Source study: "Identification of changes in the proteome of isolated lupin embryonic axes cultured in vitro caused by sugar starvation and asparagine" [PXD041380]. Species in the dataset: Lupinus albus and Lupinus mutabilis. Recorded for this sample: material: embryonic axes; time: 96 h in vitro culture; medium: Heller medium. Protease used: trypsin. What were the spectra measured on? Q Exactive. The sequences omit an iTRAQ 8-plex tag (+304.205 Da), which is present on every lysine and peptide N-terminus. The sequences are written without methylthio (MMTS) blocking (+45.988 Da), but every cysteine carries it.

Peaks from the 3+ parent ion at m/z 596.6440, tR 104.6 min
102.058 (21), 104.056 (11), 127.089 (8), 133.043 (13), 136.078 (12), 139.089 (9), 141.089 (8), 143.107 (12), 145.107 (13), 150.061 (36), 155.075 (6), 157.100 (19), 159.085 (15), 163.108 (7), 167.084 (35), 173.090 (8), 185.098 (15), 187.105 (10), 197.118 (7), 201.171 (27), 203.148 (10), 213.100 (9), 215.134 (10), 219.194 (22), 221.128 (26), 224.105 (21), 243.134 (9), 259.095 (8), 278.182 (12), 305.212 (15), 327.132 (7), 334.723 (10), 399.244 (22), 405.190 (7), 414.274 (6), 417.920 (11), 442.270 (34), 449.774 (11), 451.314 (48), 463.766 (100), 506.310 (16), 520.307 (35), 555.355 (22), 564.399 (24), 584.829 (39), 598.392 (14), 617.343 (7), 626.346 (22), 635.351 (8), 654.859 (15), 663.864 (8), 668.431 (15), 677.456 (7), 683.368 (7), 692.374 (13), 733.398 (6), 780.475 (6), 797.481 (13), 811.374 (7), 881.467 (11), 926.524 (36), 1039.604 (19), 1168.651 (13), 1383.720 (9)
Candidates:
- HILEEIETGGPSAM: 0.99
Calculated mass: 1786.9078 Da
Precursor mass error: +1.3 ppm
Measured neutral mass: 1786.910 Da
Order not shown by the fragments: P11-M14
Peaks accounted for:
102.058 21 ?
104.056 11 ?
127.089 8 ?
133.043 13 ?
136.078 12 ?
139.089 9 ?
141.089 8 ?
143.107 12 ?
145.107 13 ?
150.061 36 ?
155.075 6 ?
157.100 19 ?
159.085 15 ?
163.108 7 ?
167.084 35 ?
173.090 8 ?
185.098 15 ?
187.105 10 ?
197.118 7 ?
201.171 27 ?
203.148 10 ?
213.100 9 ?
215.134 10 ?
219.194 22 ?
221.128 26 ?
224.105 21 ?
243.134 9 internal LE
259.095 8 ?
278.182 12 b2^2
305.212 15 intact tag
327.132 7 ?
334.723 10 b3^2
399.244 22 b4^2
405.190 7 ?
414.274 6 a1
417.920 11 ?
442.270 34 b1
449.774 11 ?
451.314 48 ?
463.766 100 b5^2
506.310 16 ?
520.307 35 b6^2
555.355 22 b2
564.399 24 ?
584.829 39 b7^2
598.392 14 ?
617.343 7 ?
626.346 22 b8-H2O^2
635.351 8 b8^2
654.859 15 b9-H2O^2
663.864 8 b9^2
668.431 15 ?
677.456 7 ?
683.368 7 b10-H2O^2
692.374 13 b10^2
733.398 6 ?
780.475 6 ?
797.481 13 b4
811.374 7 ?
881.467 11 ?
926.524 36 b5
1039.604 19 b6
1168.651 13 b7
1383.720 9 ?